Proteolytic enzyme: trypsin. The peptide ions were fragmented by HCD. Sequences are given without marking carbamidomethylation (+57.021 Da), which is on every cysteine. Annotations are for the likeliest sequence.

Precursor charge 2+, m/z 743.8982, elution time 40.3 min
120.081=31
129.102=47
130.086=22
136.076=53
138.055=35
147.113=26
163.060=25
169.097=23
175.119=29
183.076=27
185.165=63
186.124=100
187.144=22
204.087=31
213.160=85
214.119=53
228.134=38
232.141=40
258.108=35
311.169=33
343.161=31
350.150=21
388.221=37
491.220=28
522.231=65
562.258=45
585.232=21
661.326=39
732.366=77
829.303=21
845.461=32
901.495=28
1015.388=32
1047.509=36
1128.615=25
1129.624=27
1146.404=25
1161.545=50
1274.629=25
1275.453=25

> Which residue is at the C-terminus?
Arginine (R).

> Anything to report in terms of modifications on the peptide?
Nope.

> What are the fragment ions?
- 175.119: y1 +R
- 232.141: y2 +G
- 491.220: y5 +GSD
- 562.258: y6 +A
- 661.326: y7 +V
- 732.366: y8 +A
- 1047.509: y11 +SDI
- 1161.545: y12 +N
- 1274.629: y13 +L
- 213.160: b2 +VL
- 185.165: a2
- 228.134: int(VAG)

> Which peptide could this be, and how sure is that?
1) VLLNSDIAVAGSDGR	0.99